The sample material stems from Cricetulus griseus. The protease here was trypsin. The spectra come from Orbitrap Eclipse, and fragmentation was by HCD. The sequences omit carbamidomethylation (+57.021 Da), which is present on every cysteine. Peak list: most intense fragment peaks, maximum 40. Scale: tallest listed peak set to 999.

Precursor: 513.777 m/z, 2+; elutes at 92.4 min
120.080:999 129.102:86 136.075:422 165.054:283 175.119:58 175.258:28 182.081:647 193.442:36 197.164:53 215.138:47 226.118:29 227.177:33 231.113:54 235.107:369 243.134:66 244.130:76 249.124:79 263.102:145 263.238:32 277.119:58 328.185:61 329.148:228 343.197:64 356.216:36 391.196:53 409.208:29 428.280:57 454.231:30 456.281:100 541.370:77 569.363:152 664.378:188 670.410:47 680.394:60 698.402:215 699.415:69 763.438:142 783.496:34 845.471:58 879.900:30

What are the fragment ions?
182.081 -> y1 +Y | 329.148 -> y2 +F | 244.130 -> b2 +KD | 343.197 -> b3 +V | 456.281 -> b4 +L | 569.363 -> b5 +I | 698.402 -> b6 +E | 845.471 -> b7 +F | 226.118 -> b2-H2O | 680.394 -> b6-H2O | 541.370 -> a5 | 670.410 -> a6 | 215.138 -> internal IE-CO | 227.177 -> internal LI | 243.134 -> internal IE | 249.124 -> internal EF-CO | 277.119 -> internal EF | 328.185 -> internal DVL | 356.216 -> internal LIE | 120.080 -> imm(F) | 136.075 -> imm(Y)

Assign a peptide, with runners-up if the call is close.
KDVLIEFY 0.99

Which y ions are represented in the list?
y1 and y2.